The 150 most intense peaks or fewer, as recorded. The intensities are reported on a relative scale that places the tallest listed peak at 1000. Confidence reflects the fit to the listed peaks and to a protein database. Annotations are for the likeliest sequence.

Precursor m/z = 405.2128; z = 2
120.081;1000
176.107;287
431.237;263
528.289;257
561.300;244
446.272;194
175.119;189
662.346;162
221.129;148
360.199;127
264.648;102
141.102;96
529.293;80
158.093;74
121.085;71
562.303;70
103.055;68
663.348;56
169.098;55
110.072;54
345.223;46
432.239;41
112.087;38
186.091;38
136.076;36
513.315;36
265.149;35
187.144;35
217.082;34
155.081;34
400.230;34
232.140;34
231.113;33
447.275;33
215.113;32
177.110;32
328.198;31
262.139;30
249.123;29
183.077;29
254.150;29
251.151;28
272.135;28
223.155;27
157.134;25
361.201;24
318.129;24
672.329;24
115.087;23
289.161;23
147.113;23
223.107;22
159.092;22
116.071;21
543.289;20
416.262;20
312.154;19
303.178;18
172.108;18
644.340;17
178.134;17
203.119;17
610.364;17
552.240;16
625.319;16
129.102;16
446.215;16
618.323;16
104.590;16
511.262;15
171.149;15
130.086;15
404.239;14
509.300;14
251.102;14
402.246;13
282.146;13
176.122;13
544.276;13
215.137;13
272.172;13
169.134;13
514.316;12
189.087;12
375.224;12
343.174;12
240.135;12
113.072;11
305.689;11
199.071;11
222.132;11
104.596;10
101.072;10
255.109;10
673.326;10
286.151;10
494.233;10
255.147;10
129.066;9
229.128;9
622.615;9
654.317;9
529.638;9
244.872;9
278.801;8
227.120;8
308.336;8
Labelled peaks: 175.119 = y1 +R, 232.140 = y2 +G, 345.223 = y3 +L, 446.272 = y4 +T, 561.300 = y5 +D, 662.346 = y6 +T, 249.123 = b2 +FT, 158.093 = y1-NH3, 215.113 = y2-NH3, 328.198 = y3-NH3, 543.289 = y5-H2O, 544.276 = y5-NH3, 644.340 = y6-H2O, 231.113 = b2-H2O, 221.129 = a2, 187.144 = int. TL-CO, 189.087 = int. TD-CO, 199.071 = int. TD-H2O, 215.137 = int. TL, 217.082 = int. TD, 318.129 = int. TDT, 112.087 = imm R-NH3, 120.081 = imm F, 121.085 = imm F isotope, 176.122 = y1 isotope, 222.132 = a2 isotope, 447.275 = y4 isotope, 562.303 = y5 isotope, 663.348 = y6 isotope
Likeliest peptide: FTDTLGR
Estimated confidence: almost certain
Modified residues: none
Precursor mass error: +3.9 ppm
Cleavages seen: 6 of 6
Observed mass: 808.411 Da
Order not fixed by the main ion series: none

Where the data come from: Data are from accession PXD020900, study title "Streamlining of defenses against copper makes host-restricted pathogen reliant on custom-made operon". Organism: Bordetella bronchiseptica. Experimental condition: material: cells; medium: Stainer-Scholte medium. Digestion protease: trypsin. MS instrument: Q Exactive.